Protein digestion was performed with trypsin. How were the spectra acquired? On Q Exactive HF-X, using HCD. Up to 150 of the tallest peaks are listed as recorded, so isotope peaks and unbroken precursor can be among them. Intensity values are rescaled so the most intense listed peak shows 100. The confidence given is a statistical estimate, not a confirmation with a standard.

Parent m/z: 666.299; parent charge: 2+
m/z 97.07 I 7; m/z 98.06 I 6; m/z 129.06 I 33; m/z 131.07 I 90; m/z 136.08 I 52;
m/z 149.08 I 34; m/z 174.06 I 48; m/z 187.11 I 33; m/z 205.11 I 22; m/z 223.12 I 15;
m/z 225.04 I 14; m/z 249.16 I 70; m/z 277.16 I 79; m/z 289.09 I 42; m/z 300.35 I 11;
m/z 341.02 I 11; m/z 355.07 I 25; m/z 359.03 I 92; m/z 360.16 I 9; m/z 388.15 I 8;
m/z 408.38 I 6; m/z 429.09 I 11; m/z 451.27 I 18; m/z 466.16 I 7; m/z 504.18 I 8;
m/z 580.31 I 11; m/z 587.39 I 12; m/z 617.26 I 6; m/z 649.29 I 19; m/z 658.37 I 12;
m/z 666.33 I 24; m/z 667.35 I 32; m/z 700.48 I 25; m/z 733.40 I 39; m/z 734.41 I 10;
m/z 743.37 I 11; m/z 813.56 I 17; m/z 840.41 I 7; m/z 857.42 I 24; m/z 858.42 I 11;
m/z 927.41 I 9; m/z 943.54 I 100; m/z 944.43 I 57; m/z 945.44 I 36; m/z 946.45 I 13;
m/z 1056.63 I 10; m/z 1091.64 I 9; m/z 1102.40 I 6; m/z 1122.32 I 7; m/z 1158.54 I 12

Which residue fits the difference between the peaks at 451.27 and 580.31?
The gap amounts to 129.04; the matching residue is glutamate (E) at residue mass 129.04.

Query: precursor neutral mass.
Neutral mass: 1330.583 Da; formula: (m/z − 1.00728) × 2.

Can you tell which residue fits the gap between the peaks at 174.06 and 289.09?
Taking the difference yields 115.03, in agreement with aspartate (D), residue mass 115.03.

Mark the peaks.
451.27 is y3 +YLR | 580.31 is y4 +E | 743.37 is y5 +Y | 857.42 is y6 +N | 1158.54 is y9 +DVS | 174.06 is b1 +[+42.0106]-M | 289.09 is b2 +D | 388.15 is b3 +V | 927.41 is y7-NH3 | 360.16 is a3 | 136.08 is imm. Y | 858.42 is y6 isotope

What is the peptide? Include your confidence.
[+42.0106]-MDVSNYEYLR (99%)

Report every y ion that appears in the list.
y3, y4, y5, y6 and y9.

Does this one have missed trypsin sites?
It has none.